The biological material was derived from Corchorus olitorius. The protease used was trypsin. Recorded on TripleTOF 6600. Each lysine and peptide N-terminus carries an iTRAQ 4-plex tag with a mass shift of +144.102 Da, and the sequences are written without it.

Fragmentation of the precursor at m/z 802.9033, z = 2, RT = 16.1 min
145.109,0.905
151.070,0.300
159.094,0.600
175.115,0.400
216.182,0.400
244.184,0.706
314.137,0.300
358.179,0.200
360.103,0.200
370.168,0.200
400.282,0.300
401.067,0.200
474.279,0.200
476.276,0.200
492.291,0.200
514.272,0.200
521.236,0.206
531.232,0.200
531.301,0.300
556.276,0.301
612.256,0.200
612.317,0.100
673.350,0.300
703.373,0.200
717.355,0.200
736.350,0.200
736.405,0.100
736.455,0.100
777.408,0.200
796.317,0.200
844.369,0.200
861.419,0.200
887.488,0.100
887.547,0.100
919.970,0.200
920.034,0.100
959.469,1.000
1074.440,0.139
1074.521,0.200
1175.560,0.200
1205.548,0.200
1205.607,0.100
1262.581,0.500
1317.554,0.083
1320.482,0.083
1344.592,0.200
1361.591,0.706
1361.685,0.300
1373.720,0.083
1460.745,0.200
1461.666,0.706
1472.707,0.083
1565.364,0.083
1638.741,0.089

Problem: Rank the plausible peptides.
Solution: {"VVGMDGGQWTPASR": "99%"}

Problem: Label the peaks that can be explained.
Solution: {"145.109": "intact tag", "159.094": "imm W", "175.115": "y(1)", "216.182": "a(1)", "244.184": "b(1)", "400.282": "b(3)", "514.272": "y(5)-NH3", "531.301": "b(4)", "703.373": "b(6)", "717.355": "y(6)", "959.469": "y(9)", "1074.521": "b(9)", "1175.560": "b(10)", "1205.548": "y(11)", "1262.581": "y(12)", "1344.592": "y(13)-NH3", "1361.591": "y(13)"}

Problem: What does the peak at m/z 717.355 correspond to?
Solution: m/z 717.355 is y(6): the last 6 residues (WTPASR), charge 1+.

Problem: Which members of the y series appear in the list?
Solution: y1, y6, y9, y11, y12 and y13.

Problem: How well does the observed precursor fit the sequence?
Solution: The error is +1.4 ppm relative to the theoretical m/z of 802.9022.